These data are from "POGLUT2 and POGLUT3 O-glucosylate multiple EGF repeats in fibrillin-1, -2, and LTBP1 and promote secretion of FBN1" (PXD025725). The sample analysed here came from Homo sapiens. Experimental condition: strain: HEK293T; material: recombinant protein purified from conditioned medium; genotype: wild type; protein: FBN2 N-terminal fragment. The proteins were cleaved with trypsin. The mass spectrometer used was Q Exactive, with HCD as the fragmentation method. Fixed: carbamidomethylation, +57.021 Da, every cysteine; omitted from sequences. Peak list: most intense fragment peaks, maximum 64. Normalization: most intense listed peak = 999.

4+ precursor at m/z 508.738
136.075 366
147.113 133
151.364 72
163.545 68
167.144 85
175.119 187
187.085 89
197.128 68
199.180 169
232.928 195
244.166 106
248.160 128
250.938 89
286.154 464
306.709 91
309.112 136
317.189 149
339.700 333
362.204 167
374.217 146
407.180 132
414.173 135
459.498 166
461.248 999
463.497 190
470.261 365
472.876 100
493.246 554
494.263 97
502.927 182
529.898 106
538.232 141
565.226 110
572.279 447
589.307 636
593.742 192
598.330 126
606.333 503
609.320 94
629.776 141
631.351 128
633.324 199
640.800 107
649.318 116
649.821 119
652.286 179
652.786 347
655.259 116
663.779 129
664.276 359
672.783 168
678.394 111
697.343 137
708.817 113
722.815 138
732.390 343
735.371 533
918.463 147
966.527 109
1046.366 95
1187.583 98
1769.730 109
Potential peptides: {"KNGVQAMVEFDSVQSAQR with a calcium ion in place of two protons (+37.947 Da); the site is not settled": 0.40, "none of these": 0.60}
Fragment matches: 175.119 (y1), 286.154 (y2-NH3), 374.217 (y3), 461.248 (y4), 538.232 (y9^2), 572.279 (y5-NH3), 589.307 (y5), 593.742 (y10-H2O^2), 598.330 (b6), 652.286 (y11^2), 663.779 (b12-H2O^2), 664.276 (b12-NH3^2), 672.783 (b12^2)